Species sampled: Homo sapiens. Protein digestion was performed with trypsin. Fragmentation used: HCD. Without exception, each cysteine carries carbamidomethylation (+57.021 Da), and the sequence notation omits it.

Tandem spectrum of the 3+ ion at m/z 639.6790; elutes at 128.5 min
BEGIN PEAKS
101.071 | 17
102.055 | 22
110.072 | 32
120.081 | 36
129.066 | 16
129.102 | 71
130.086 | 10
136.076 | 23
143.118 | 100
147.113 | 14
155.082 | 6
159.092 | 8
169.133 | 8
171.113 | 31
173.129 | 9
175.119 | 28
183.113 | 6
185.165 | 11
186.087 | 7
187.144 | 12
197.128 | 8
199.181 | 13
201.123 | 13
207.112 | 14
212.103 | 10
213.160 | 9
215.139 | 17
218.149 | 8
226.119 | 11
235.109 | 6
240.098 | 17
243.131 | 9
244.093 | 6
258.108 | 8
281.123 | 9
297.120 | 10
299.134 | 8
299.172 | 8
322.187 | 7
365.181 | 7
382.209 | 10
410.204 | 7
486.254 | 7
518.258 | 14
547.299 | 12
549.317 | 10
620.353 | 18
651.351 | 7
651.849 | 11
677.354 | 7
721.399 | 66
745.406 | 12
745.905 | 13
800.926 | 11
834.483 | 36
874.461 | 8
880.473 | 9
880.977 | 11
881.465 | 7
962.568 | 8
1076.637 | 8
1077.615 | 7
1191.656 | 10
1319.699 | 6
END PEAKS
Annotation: 175.119 = y1, 322.187 = y2, 549.317 = y4, 620.353 = y5, 721.399 = y6, 834.483 = y7, 962.568 = y8, 1076.637 = y9, 1191.656 = y10, 1319.699 = y11, 745.406 = y13²⁺, 171.113 = b2, 651.351 = y11-H2O²⁺, 651.849 = y11-NH3²⁺, 800.926 = y14-NH3²⁺, 410.204 = b4-H2O, 143.118 = a2, 186.087 = QG internal, 187.144 = IT-CO internal, 197.128 = IT-H2O internal, 215.139 = IT internal, 240.098 = EQ-H2O internal, 244.093 = QD internal, 258.108 = EQ internal, 299.172 = QGI internal, 101.071 = imm Q, 102.055 = imm E, 120.081 = imm F, 745.905 = y13²⁺ 13C
Suggested sequence: GLEQGIQDNKITANLFR
Estimated confidence: almost certain, 99%
Also possible: none close
Modifications: none
Molecular formula: C83H137N25O27
Precursor error: +1.9 ppm
Intensity explained: 56%
Organism: Homo sapiens